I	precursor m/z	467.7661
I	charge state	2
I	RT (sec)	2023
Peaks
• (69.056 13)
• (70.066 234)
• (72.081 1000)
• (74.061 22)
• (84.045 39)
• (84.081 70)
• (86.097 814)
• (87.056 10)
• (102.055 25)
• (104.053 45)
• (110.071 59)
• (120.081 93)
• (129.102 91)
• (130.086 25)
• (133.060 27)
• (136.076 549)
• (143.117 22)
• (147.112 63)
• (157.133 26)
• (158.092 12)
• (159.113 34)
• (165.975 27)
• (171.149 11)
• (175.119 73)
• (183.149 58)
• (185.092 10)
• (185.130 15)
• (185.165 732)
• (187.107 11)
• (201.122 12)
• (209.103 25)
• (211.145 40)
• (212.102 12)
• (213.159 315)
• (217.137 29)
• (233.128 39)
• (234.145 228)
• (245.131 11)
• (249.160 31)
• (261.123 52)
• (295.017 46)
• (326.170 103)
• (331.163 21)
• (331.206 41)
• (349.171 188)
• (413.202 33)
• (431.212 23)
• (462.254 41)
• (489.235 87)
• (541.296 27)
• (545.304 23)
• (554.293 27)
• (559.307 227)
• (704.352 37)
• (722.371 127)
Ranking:
- VLYPIN[Deamidated]SK - 99%
Modifications: deamidation on N6
Calculated monoisotopic mass: 933.5171 Da
Error: +0.5 ppm
Protein: Glucans biosynthesis protein G (mdoG, P67556)
Position in protein: 135-142
Measured neutral mass: 933.518 Da
Order taken from the database: V1-L2
Fragment ions:
70.066 → imm P
72.081 → imm V
84.081 → imm K-NH3
86.097 → imm L/I
129.102 → y1-H2O+
130.086 → y1-NH3+
136.076 → imm Y
147.112 → y1+
183.149 → int PI-CO
185.165 → a2+
211.145 → int PI
213.159 → b2+
233.128 → int YP-CO
234.145 → y2+
261.123 → int YP
326.170 → int PIN[Deamidated]
331.163 → y3-H2O+
349.171 → y3+
413.202 → int PIN[Deamidated]S
462.254 → y4+
489.235 → int YPIN[Deamidated]
541.296 → y5-H2O+
559.307 → y5+
722.371 → y6+

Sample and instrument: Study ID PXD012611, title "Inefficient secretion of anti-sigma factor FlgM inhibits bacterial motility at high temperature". Organism(s): Escherichia coli. Peptides were produced with trypsin as the protease. These spectra were measured on Q Exactive.